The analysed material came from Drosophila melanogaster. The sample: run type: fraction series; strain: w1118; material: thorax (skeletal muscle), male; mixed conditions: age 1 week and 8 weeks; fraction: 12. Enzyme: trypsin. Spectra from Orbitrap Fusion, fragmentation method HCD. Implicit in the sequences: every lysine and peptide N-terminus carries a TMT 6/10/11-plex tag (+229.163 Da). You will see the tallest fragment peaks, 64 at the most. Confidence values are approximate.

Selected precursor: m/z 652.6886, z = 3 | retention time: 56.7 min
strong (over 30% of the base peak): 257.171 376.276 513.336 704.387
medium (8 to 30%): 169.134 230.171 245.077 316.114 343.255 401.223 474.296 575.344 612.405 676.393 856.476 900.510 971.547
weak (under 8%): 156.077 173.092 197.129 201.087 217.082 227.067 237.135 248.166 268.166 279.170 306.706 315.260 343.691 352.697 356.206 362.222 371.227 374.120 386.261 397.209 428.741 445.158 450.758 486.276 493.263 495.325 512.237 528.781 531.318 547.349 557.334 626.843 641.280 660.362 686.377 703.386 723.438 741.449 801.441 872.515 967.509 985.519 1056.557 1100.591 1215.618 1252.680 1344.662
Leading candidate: LMTEPVAEDEVHK
Confidence: very high
Formula: C80[13C]8H144N18[15N]2O27S
Monoisotopic mass: 1955.0440 Da
Precursor error: +0.0 ppm
Bonds covered: 12 of 12
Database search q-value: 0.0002
Measured neutral mass: 1955.044 Da
Residues the ladder does not order: none
Matched peaks:
mz,ion
376.276,y1
513.336,y2
257.171,y2++
612.405,y3
306.706,y3++
741.449,y4
371.227,y4++
856.476,y5
428.741,y5++
985.519,y6
493.263,y6++
1056.557,y7
528.781,y7++
1252.680,y9
626.843,y9++
343.255,b1
474.296,b2
575.344,b3
704.387,b4
801.441,b5
900.510,b6
971.547,b7
1100.591,b8
1215.618,b9
1344.662,b10
495.325,y2-H2O
723.438,y4-H2O
362.222,y4-H2O++
967.509,y6-H2O
557.334,b3-H2O
686.377,b4-H2O
315.260,a1
547.349,a3
676.393,a4
872.515,a6
169.134,internal PV-CO
173.092,internal AE-CO
197.129,internal PV
201.087,internal AE
217.082,internal ED-CO
227.067,internal ED-H2O
237.135,internal VH
245.077,internal ED
268.166,internal PVA
316.114,internal AED
374.120,internal EDE
397.209,internal EPVA
445.158,internal AEDE
512.237,internal PVAED
641.280,internal PVAEDE
230.171,whole tag